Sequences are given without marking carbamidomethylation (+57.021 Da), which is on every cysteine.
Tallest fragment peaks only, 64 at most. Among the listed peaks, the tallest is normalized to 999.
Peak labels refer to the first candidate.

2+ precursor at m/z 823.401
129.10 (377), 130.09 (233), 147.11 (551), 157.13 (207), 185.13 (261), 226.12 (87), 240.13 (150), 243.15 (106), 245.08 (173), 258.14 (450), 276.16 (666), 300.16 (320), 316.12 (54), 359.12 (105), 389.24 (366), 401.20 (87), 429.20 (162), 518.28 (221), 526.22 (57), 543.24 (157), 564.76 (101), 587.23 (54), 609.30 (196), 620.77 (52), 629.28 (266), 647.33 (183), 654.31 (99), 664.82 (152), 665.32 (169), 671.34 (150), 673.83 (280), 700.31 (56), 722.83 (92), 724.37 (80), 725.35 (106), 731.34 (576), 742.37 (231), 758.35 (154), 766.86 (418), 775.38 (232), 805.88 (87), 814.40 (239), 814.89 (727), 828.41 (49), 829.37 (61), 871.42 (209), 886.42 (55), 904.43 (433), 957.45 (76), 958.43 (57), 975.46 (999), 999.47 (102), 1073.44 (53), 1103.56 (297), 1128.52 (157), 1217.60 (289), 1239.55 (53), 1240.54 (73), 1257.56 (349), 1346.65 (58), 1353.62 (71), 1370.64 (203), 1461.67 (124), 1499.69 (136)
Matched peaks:
- y8, 975.46
- precursor-NH3++, 814.89
- y2, 276.16
- y12++, 731.34
- y1, 147.11
- y2-H2O, 258.14
- y7, 904.43
- y13++, 766.86
- y1-H2O, 129.10
- y3, 389.24
- b11, 1257.56
- b3, 300.16
- y9, 1103.56
- y10, 1217.60
- y11++, 673.83
- b11++, 629.28
- b2, 185.13
- precursor-H2O++, 814.40
- y1-NH3, 130.09
- y6, 775.38
- b7, 742.37
- y4, 518.28
- b8, 871.42
- a2, 157.13
- b12, 1370.64
- y10++, 609.30
- y5, 647.33
- internal DE, 245.08
- y11-NH3++, 665.32
- b4, 429.20
- b5, 543.24
- b10, 1128.52
- y6-NH3, 758.35
- y11-H2O++, 664.82
- b6, 671.34
- b13, 1499.69
- y12, 1461.67
- internal NK, 243.15
- b7-NH3, 725.35
- internal DEN, 359.12
- b9, 999.47
- b10++, 564.76
- b6-NH3, 654.31
- y12-NH3++, 722.83
- a4, 401.20
- b7-H2O, 724.37
- y8-H2O, 957.45
- b11-NH3, 1240.54
- b12-NH3, 1353.62
- y11, 1346.65
- y8-NH3, 958.43
- b5-NH3, 526.22
- y7-H2O, 886.42
- internal ADE, 316.12
- b11-H2O, 1239.55
- b11-NH3++, 620.77
Likeliest peptide: LADENKAEQEEIEK (high, 99%)
Mods: none; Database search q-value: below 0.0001; Source protein: Chaperone protein HtpG (htpG, Q7N0P4); Residues: 496-509; Taxon: Photorhabdus laumondii; Precursor neutral mass: 1644.787 Da

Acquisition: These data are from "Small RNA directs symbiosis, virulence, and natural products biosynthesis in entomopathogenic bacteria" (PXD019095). The sample was obtained from Photorhabdus laumondii. The proteins had been digested by trypsin. Acquired on Q Exactive.